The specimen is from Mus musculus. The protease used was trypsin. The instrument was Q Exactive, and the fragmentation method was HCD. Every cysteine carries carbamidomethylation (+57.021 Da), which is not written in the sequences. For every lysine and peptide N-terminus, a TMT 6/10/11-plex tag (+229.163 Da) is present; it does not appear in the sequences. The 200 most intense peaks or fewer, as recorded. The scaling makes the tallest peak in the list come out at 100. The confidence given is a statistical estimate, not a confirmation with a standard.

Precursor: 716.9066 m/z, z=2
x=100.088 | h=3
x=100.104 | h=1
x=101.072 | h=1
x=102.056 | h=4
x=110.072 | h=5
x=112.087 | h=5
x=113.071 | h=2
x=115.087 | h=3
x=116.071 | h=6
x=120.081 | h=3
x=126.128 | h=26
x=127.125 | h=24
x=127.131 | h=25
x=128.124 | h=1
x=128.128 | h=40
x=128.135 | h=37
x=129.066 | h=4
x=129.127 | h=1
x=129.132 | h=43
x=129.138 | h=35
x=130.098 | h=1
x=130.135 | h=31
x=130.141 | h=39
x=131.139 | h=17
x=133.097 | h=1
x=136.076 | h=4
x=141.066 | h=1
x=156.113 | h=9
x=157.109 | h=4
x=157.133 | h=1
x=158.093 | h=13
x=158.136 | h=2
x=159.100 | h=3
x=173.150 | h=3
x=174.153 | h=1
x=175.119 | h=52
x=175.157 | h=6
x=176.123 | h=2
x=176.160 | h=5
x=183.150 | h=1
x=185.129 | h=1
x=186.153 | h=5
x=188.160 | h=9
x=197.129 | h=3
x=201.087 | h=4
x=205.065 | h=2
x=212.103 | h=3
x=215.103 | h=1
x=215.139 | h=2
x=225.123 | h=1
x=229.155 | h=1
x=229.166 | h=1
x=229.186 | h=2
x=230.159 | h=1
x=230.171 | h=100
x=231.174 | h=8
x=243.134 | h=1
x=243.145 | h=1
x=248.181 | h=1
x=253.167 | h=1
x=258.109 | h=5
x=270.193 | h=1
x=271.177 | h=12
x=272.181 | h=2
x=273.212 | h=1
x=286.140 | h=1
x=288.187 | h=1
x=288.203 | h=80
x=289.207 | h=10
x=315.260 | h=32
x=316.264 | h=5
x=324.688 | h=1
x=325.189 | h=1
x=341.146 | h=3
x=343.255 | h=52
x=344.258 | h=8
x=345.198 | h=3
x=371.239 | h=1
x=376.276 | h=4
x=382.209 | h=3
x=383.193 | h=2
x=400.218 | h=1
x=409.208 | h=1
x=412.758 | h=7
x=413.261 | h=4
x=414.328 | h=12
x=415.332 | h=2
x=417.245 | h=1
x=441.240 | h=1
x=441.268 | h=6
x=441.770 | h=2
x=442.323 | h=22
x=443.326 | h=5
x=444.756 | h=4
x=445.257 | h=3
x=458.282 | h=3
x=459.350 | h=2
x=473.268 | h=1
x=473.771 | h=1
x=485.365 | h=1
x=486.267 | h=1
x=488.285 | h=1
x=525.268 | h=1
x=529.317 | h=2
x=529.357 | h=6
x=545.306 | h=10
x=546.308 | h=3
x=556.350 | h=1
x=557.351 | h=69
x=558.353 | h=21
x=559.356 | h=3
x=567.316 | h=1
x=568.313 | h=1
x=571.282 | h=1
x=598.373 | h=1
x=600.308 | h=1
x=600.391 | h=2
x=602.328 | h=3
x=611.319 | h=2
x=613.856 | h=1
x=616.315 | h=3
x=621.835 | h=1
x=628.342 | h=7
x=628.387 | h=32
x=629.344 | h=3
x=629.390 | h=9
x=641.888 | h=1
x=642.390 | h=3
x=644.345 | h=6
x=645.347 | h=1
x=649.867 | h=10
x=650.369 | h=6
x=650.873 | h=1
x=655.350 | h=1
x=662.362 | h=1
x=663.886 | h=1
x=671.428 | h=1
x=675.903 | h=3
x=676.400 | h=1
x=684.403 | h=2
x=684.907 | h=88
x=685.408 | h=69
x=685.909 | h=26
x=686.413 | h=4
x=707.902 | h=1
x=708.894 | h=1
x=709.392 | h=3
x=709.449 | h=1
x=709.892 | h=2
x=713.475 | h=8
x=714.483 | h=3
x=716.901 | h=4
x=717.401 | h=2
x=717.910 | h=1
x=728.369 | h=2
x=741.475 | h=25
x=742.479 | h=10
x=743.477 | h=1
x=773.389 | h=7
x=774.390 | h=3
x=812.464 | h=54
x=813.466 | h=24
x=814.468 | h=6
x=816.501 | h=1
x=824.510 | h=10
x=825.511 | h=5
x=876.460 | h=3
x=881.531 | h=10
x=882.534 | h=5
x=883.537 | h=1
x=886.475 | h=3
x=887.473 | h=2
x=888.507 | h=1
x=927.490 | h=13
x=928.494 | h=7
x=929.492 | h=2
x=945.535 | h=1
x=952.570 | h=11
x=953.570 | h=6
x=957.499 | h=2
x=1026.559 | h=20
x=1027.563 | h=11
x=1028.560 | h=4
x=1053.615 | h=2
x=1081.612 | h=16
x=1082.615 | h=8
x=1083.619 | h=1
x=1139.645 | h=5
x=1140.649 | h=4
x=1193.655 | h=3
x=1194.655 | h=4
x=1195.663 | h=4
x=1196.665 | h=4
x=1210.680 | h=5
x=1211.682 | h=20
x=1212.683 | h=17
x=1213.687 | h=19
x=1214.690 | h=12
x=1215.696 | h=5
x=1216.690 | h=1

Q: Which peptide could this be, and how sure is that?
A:
1. LVDALM[+15.9949]GAEIR (prob. 99%)

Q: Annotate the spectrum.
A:
101.072: internal-GA-CO
102.056: Imm-E
112.087: Imm-R-NH3
126.128: reporter ion
127.125: reporter ion
127.131: reporter ion
128.124: reporter ion
128.128: reporter ion
128.135: reporter ion
129.066: internal-GA
129.127: reporter ion
129.132: reporter ion
129.138: reporter ion
130.135: reporter ion
130.141: reporter ion
131.139: reporter ion
157.109: y1-H2O
157.133: internal-AL-CO
158.093: y1-NH3
175.119: y1
176.123: y1 M+1
185.129: internal-AL
201.087: internal-AE
205.065: internal-M[+15.9949]G
215.103: internal-VD
215.139: internal-EI-CO
225.123: internal-EI-H2O
230.171: intact tag
231.174: intact tag M+1
243.134: internal-EI
258.109: internal-GAE
270.193: y2-H2O
271.177: y2-NH3
272.181: y2-NH3 M+1
286.140: internal-VDA
288.203: y2
289.207: y2 M+1
315.260: a1
316.264: a1 M+1
343.255: b1
344.258: b1 M+1
400.218: y3-NH3
414.328: a2
415.332: a2 M+1
417.245: y3
442.323: b2
443.326: b2 M+1
488.285: y4
529.357: a3
545.306: y5
546.308: y5 M+1
557.351: b3
558.353: b3 M+1
559.356: b3 M+2
600.391: a4
628.342: y6-CH4SO
628.387: b4
629.344: y6-CH4SO M+1
629.390: b4 M+1
684.907: precursor-CH4SO(2+)
685.408: precursor-CH4SO(2+) M+1
685.909: precursor-CH4SO(2+) M+2
686.413: precursor-CH4SO(2+) M+3
707.902: precursor-H2O(2+)
713.475: a5
714.483: a5 M+1
741.475: b5
742.479: b5 M+1
743.477: b5 M+2
812.464: y8-CH4SO
813.466: y8-CH4SO M+1
814.468: y8-CH4SO M+2
824.510: b6-CH4SO
825.511: b6-CH4SO M+1
876.460: y8
881.531: b7-CH4SO
882.534: b7-CH4SO M+1
883.537: b7-CH4SO M+2
888.507: b6
927.490: y9-CH4SO
928.494: y9-CH4SO M+1
929.492: y9-CH4SO M+2
945.535: b7
952.570: b8-CH4SO
953.570: b8-CH4SO M+1
1026.559: y10-CH4SO
1027.563: y10-CH4SO M+1
1028.560: y10-CH4SO M+2
1081.612: b9-CH4SO
1082.615: b9-CH4SO M+1
1083.619: b9-CH4SO M+2